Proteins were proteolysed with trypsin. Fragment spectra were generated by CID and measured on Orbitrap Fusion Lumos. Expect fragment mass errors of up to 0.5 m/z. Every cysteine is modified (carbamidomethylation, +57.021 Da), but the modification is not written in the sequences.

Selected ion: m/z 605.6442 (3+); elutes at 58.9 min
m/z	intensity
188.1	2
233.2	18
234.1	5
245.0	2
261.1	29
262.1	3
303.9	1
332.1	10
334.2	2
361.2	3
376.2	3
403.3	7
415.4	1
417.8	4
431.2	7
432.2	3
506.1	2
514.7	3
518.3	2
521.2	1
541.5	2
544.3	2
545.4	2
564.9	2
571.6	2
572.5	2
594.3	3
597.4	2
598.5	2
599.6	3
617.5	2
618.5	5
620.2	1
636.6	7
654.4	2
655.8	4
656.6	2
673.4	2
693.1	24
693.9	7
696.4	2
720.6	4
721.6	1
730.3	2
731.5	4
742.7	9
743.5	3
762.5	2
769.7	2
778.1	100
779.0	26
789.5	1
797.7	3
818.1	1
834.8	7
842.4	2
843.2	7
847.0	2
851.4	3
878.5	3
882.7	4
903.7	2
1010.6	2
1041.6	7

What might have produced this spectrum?
FLDEDVFDIDKFRR
ID confidence: 95%

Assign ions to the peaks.
417.8	y6 2+
598.5	y9 2+
655.8	y10 2+
720.6	y11 2+
778.1	y12 2+
261.1	b2
376.2	b3
742.7	b12 2+
233.2	a2

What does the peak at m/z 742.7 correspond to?
The signal at m/z 742.7 corresponds to b12 2+, namely the first 12 residues (FLDEDVFDIDKF), charge 2+.

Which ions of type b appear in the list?
b2, b3 and b12.